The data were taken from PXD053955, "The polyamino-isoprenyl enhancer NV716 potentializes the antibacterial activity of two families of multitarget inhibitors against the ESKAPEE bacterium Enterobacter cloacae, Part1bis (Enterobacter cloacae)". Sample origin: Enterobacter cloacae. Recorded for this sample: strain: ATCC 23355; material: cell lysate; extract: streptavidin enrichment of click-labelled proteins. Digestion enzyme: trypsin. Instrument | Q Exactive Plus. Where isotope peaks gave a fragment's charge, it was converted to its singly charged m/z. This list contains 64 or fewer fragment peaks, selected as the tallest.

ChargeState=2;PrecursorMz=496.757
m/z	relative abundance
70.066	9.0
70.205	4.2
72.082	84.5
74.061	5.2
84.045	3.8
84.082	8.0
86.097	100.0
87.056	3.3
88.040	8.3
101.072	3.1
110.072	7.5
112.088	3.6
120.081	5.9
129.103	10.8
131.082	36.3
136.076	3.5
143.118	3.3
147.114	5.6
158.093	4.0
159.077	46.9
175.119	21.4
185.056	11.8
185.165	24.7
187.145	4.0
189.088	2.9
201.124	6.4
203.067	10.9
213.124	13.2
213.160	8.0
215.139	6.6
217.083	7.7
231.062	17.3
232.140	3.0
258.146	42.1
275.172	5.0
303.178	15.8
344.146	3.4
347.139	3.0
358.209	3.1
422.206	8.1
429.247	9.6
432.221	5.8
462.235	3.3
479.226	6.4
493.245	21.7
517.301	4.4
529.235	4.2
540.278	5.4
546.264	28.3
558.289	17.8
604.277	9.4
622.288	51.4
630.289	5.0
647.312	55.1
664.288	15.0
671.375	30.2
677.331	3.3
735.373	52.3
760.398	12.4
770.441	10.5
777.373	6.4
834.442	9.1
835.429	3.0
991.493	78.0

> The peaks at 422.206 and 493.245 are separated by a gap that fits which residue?
Taking the difference yields 71.039, in agreement with alanine (A), residue mass 71.037.

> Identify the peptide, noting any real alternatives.
1. SAVIEAM[+15.9949]QK (high)

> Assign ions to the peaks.
immonium L/I (86.097), immonium V (72.082), y6 (735.373), y5 (622.288), b2 (159.077), b3 (258.146), a2 (131.082), y6-CH4SO (671.375), internal-VI-CO (185.165), y4 (493.245), y5-CH4SO (558.289), y1-H2O (129.103), y7-CH4SO (770.441), y4-CH4SO (429.247), y5-H2O (604.277), y7 (834.442), y3 (422.206), internal-VI (213.160), immonium K-NH3 (84.082), y1 (147.114), y2 (275.172), immonium E-H2O (84.045), y3-CH4SO (358.209), immonium Q (101.072), internal-AM[+15.9949]Q (347.139)